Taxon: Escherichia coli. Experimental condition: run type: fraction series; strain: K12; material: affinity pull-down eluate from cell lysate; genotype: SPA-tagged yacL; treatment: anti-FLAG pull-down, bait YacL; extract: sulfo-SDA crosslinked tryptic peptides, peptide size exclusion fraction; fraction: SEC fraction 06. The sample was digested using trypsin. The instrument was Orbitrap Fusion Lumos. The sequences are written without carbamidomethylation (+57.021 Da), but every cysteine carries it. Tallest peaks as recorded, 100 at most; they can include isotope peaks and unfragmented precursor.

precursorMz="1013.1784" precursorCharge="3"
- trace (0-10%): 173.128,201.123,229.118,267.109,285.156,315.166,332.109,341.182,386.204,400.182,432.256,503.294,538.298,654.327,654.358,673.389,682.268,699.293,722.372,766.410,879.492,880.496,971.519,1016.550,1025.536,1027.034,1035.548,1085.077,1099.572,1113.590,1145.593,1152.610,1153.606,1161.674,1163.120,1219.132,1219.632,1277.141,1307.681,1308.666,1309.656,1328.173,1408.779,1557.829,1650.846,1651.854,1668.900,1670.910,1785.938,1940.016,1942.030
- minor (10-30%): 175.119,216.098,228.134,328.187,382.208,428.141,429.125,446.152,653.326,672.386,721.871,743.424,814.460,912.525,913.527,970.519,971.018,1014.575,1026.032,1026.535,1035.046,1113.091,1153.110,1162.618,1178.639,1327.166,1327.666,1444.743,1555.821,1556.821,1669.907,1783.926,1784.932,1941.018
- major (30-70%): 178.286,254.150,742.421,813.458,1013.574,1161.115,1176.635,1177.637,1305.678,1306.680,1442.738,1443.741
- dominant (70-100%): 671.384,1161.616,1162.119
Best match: ASINTDDPGVQGVDIIHEYTVAAPAAGLSR, probability 99%
Mods: none
Elemental formula: C131H209N37O46
Monoisotopic mass: 3036.5152 Da
Backbone bonds with an ion: 16 of 29
Neutral mass: 3036.513 Da
Annotation:
1161.616: y23 2+ M+1
1162.119: y23 2+ M+2
671.384: y7
1442.738: y14
1176.635: y12
813.458: y9
1161.115: y23 2+
1443.741: y14 M+1
1305.678: y13
742.421: y8
1177.637: y12 M+1
1306.680: y13 M+1
254.150: b3-H2O
1162.618: y23 2+ M+3
814.460: y9 M+1
1555.821: y15
1556.821: y15 M+1
912.525: y10
672.386: y7 M+1
228.134: internal IN
216.098: internal NT
1444.743: y14 M+2
1026.535: y20-NH3 2+ M+1
1026.032: y20-NH3 2+
913.527: y10 M+1
970.519: y19 2+
446.152: internal NTDD
971.018: y19 2+ M+1
743.424: y8 M+1
1784.932: y17 M+1
1178.639: y12 M+2
175.119: y1
1783.926: y17
1669.907: y16 M+1
382.208: internal PGVQ
328.187: internal VDI
1153.110: y23-NH3 2+ M+1
721.871: y14 2+
1941.018: y19 M+1
432.256: y4
1940.016: y19
1557.829: y15 M+2
1027.034: y20-NH3 2+ M+2
1668.900: y16
1307.681: y13 M+2
538.298: internal PGVQGV
1152.610: y23-NH3 2+
386.204: b4
971.519: y19 2+ M+2
201.123: internal SI
267.109: internal HE
654.358: y7-NH3
722.372: y14 2+ M+1
699.293: b7-H2O
1025.536: y20-H2O 2+
400.182: internal QGVD
1153.606: y23-NH3 2+ M+2
1670.910: y16 M+2
673.389: y7 M+2
332.109: internal TDD
1942.030: y19 M+2
315.166: internal SIN
285.156: internal GVQ
229.118: internal DI
173.128: internal SI-CO
503.294: y5
1785.938: y17 M+2